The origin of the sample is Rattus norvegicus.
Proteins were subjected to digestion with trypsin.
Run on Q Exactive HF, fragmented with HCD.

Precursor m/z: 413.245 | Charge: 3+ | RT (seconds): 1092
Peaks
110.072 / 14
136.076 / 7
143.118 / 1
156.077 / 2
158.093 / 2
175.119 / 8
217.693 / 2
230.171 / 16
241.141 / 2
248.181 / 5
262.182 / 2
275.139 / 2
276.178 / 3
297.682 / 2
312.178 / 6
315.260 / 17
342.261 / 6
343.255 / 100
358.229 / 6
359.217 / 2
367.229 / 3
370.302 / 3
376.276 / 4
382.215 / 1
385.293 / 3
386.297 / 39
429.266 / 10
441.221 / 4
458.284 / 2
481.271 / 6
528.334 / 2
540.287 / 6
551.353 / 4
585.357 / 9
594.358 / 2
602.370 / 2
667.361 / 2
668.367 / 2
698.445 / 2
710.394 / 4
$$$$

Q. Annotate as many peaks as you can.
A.
- 175.119: y(1) +R
- 312.178: y(2) +H
- 441.221: y(3) +E
- 540.287: y(4) +V
- 710.394: y(6) +GL
- 358.229: b(1) +(+229.16)-Q
- 429.266: b(2) +A
- 528.334: b(3) +V
- 585.357: b(4) +G
- 698.445: b(5) +L
- 158.093: y(1)-NH3
- 110.072: imm H
- 230.171: whole tag

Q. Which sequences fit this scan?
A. (+229.16)-QAVGLVEHR, 0.99